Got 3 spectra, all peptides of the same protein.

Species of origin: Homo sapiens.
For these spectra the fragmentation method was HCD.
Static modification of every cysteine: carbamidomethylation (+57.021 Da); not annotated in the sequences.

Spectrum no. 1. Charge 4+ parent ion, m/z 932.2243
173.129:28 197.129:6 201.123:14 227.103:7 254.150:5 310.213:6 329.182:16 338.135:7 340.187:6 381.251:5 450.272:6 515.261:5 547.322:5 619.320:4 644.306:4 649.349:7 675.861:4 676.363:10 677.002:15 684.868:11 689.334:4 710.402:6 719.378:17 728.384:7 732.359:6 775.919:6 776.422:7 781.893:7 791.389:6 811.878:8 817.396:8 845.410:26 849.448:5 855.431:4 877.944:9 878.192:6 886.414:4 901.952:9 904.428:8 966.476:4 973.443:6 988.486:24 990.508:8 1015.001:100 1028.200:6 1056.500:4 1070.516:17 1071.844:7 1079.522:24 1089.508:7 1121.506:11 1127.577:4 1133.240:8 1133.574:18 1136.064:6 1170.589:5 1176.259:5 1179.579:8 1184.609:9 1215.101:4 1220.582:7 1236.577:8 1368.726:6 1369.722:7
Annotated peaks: {"a2": 173.129, "internal-PV": 197.129, "b2": 201.123, "internal-EP": 227.103, "internal-PVL": 310.213, "b3": 329.182, "internal-IEP": 340.187, "internal-PVLA": 381.251, "b4": 515.261, "y5": 547.322, "b5": 644.306, "b11^2+": 649.349, "b12-18^2+": 675.861, "y6": 676.363, "y18^3+": 677.002, "b12^2+": 684.868, "b13-18^2+": 719.378, "b13^2+": 728.384, "b14-18^2+": 775.919, "b14-18^2+ isotope": 776.422, "y7": 791.389, "y15^2+": 845.410, "b15^2+": 849.448, "y16^2+": 901.952, "y17^2+": 966.476, "b8": 988.486, "y18^2+": 1015.001, "y28^3+": 1028.200, "y19-18^2+": 1070.516, "y19^2+": 1079.522, "y10": 1121.506, "y30^3+": 1133.240, "y30^3+ isotope": 1133.574, "y20^2+": 1136.064, "y21^2+": 1179.579, "b10": 1184.609, "y22^2+": 1215.101, "y11": 1220.582, "b12": 1368.726, "b12 isotope": 1369.722}
ID: SIQWESTRPVLASIEPELPMQLVSQDDESGQKK
Confidence in the match: 99%

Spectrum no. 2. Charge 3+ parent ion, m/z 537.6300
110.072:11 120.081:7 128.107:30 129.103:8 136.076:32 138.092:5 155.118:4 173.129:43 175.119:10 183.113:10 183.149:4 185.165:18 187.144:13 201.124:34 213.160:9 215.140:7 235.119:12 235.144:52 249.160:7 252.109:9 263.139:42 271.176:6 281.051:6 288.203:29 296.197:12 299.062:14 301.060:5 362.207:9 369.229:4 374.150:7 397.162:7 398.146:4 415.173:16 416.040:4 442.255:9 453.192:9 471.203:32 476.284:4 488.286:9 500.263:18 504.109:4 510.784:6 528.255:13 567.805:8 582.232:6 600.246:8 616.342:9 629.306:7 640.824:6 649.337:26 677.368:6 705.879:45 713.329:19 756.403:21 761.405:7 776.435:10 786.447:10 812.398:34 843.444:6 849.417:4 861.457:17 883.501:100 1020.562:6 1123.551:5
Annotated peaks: {"immonium H": 110.072, "immonium Y": 136.076, "a2": 173.129, "y1": 175.119, "b2-18": 183.113, "internal-TI-28": 187.144, "b2": 201.124, "internal-TI": 215.140, "internal-HP": 235.119, "internal-NH": 252.109, "y2-17": 271.176, "y2": 288.203, "b3-18": 296.197, "internal-YNH": 415.173, "y8^2+": 442.255, "y4": 488.286, "y9^2+": 510.784, "internal-IYNH": 528.255, "y10^2+": 567.805, "y5": 616.342, "y11-17^2+": 640.824, "y11^2+": 649.337, "y12^2+": 705.879, "y13^2+": 756.403, "y7": 786.447, "y8": 883.501, "y9": 1020.562}
ID: VTIYNHPGIQAELR
Confidence in the match: 90%

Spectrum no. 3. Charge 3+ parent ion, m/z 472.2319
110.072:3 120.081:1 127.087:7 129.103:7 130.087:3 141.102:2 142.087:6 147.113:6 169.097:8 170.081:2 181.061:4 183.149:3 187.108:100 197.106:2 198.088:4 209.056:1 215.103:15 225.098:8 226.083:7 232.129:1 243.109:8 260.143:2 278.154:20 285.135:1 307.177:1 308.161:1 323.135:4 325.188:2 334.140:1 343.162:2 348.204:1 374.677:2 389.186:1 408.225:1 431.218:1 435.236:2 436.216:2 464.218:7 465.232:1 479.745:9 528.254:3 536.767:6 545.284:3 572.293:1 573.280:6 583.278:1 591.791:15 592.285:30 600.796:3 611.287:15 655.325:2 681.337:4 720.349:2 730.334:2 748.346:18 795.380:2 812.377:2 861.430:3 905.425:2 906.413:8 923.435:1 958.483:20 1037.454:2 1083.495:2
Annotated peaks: {"immonium H": 110.072, "immonium F": 120.081, "y1-18": 129.103, "y1-17": 130.087, "y1": 147.113, "a2": 187.108, "b2": 215.103, "internal-QN": 243.109, "y2-18": 260.143, "y2": 278.154, "internal-HF": 285.135, "internal-NPL": 325.188, "internal-FGE": 334.140, "b3": 343.162, "internal-PLH": 348.204, "y6^2+": 374.677, "y3-18": 389.186, "y7^2+": 431.218, "y4": 464.218, "y8^2+": 479.745, "y9-17^2+": 528.254, "y9^2+": 536.767, "y10-18^2+": 591.791, "y10-17^2+": 592.285, "y10^2+": 600.796, "y5": 611.287, "internal-PLHFGE": 681.337, "y6-18": 730.334, "y6": 748.346, "y7": 861.430, "y8": 958.483}
ID: DVQNPLHFGEMK
Confidence in the match: 99%

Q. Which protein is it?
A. Nuclear pore membrane glycoprotein 210 (NUP210, Q8TEM1).